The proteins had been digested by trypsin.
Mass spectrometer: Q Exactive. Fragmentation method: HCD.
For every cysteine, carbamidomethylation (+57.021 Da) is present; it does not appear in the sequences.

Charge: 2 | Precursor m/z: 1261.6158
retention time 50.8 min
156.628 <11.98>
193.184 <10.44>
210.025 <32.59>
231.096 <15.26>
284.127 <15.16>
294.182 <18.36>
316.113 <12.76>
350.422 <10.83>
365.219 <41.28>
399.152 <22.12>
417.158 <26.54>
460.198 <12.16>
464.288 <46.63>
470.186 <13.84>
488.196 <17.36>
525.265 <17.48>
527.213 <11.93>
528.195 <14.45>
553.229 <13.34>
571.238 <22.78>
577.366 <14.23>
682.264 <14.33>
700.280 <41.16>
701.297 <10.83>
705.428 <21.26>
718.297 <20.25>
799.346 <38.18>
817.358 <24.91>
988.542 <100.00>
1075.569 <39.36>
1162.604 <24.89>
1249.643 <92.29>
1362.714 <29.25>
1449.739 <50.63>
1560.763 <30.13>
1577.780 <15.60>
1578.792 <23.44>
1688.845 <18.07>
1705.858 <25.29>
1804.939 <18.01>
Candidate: ATEDATEVQQSISSSPGEGAIVAFK
Probability: 0.99
Modifications: none; Formula: C107H172N28O42; Calculated mass: 2521.2184 Da; Precursor error: -0.5 ppm; Share of listed intensity explained: 84%; Cleavages seen: 15 of 24
Annotated peaks:
156.628 <11.98> [unassigned]
193.184 <10.44> [unassigned]
210.025 <32.59> [unassigned]
231.096 <15.26> [internal TE]
284.127 <15.16> [b3-H2O]
294.182 <18.36> [y2]
316.113 <12.76> [internal EDA]
350.422 <10.83> [unassigned]
365.219 <41.28> [y3]
399.152 <22.12> [b4-H2O]
417.158 <26.54> [b4]
460.198 <12.16> [a5]
464.288 <46.63> [y4]
470.186 <13.84> [b5-H2O]
488.196 <17.36> [b5]
525.265 <17.48> [internal PGEGAI]
527.213 <11.93> [unassigned]
528.195 <14.45> [unassigned]
553.229 <13.34> [unassigned]
571.238 <22.78> [b6-H2O]
577.366 <14.23> [y5]
682.264 <14.33> [unassigned]
700.280 <41.16> [b7-H2O]
701.297 <10.83> [unassigned]
705.428 <21.26> [y7]
718.297 <20.25> [b7]
799.346 <38.18> [b8-H2O]
817.358 <24.91> [b8]
988.542 <100.00> [y10]
1075.569 <39.36> [y11]
1162.604 <24.89> [y12]
1249.643 <92.29> [y13]
1362.714 <29.25> [y14]
1449.739 <50.63> [y15]
1560.763 <30.13> [y16-NH3]
1577.780 <15.60> [unassigned]
1578.792 <23.44> [unassigned]
1688.845 <18.07> [y17-NH3]
1705.858 <25.29> [y17]
1804.939 <18.01> [y18]